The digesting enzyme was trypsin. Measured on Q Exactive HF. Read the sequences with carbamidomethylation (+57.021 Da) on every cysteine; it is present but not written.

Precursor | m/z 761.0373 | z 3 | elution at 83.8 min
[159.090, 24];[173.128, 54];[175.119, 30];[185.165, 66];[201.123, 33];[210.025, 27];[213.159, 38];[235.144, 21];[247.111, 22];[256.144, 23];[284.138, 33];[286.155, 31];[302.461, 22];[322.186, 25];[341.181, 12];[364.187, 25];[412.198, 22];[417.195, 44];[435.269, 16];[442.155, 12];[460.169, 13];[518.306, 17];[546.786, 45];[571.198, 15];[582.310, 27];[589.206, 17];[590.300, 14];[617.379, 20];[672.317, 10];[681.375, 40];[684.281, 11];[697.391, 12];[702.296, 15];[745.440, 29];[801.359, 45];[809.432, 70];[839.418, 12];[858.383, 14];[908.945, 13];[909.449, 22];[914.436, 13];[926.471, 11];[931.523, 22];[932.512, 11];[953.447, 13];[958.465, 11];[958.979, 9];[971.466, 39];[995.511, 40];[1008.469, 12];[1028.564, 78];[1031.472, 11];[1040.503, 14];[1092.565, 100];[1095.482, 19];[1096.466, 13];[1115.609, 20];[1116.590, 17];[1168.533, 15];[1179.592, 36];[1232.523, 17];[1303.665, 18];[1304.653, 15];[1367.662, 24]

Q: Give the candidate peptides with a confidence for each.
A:
#1 IVEGSDAEIGMSPWQVM[Oxidation]LFR | 99%

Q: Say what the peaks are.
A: 1092.565 = y8, 1028.564 = y8-CH4SO, 809.432 = y6, 185.165 = a2, 801.359 = b8, 546.786 = y8^2, 995.511 = y7, 681.375 = y5, 971.466 = b10, 213.159 = b2, 1179.592 = y9, 284.138 = int. PW, 175.119 = y1, 582.310 = y4, 322.186 = y2, 159.090 = imm W, 1367.662 = y11, 256.144 = int. PW-CO, 412.198 = int. PWQ, 247.111 = int. VM[Oxidation], 617.379 = y5-CH4SO, 1303.665 = y11-CH4SO, 518.306 = y4-CH4SO, 435.269 = y3, 590.300 = y9^2, 914.436 = b9, 953.447 = b10-H2O, 672.317 = b7

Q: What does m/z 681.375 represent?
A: Identity of m/z 681.375: y5 - the last 5 residues (VMLFR), charge 1+.